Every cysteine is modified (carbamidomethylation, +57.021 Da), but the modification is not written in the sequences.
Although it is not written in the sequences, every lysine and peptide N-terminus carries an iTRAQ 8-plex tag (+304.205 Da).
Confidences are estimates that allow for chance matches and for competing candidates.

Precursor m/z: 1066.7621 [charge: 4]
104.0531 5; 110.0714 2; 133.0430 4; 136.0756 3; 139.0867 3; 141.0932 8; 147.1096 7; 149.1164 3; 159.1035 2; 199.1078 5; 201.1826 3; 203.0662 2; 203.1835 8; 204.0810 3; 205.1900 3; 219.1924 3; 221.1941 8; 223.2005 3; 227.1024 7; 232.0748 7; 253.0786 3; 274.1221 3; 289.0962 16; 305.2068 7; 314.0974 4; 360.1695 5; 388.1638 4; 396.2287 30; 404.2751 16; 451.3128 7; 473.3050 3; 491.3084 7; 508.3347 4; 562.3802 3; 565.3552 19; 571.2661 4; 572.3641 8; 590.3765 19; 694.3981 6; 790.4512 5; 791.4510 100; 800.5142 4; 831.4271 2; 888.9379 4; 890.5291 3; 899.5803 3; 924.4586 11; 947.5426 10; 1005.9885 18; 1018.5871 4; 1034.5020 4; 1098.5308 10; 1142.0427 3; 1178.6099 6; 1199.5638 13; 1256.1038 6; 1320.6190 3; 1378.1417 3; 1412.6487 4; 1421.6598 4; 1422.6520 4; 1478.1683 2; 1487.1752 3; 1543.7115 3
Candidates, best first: {"VSVPIVSDDECRDAYGQSDIEDSMICAGVPEGGK": "confident, 99%"}
Modified residues: only the fixed ones; Formula: C164[13C]14H287N47[15N]2O65S3; Intensity explained: 82%; Backbone bonds with an ion: 27 of 33; Order not shown by the fragments: P4-I5, S7-R12
Peak labels: 104.0531 (Imm-M) | 133.0430 (Imm-C(cam)) | 136.0756 (Imm-Y) | 199.1078 (internal PE-CO) | 203.0662 (internal SD) | 204.0810 (internal CA-CO) | 227.1024 (internal PE) | 232.0748 (internal CA) | 274.1221 (internal IC) | 289.0962 (internal CAG) | 388.1638 (internal CAGV) | 396.2287 (y5++) | 404.2751 (b1) | 451.3128 (y1) | 473.3050 (b2-H2O) | 491.3084 (b2) | 508.3347 (y2) | 562.3802 (a3) | 565.3552 (y3) | 572.3641 (b3-H2O) | 590.3765 (b3) | 694.3981 (y4) | 791.4510 (y5) | 800.5142 (b5) | 831.4271 (b12++) | 888.9379 (b13++) | 890.5291 (y6) | 899.5803 (b6) | 924.4586 (b14++) | 947.5426 (y7) | 1005.9885 (b15++) | 1018.5871 (y8) | 1034.5020 (b16++) | 1098.5308 (b17++) | 1142.0427 (b18++) | 1178.6099 (y9) | 1199.5638 (b19++) | 1256.1038 (b20++) | 1320.6190 (b21++) | 1378.1417 (b22++) | 1412.6487 (b23-H2O++) | 1421.6598 (b23++) | 1478.1683 (b24-H2O++) | 1487.1752 (b24++) | 1543.7115 (b25++)

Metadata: The sample under study is from Penaeus vannamei. Sample conditions: material: hepatopancreas; treatment: white spot syndrome virus infection; time: 12 h post infection. The peptides come from proteins digested with trypsin. Data were collected on Q Exactive HF.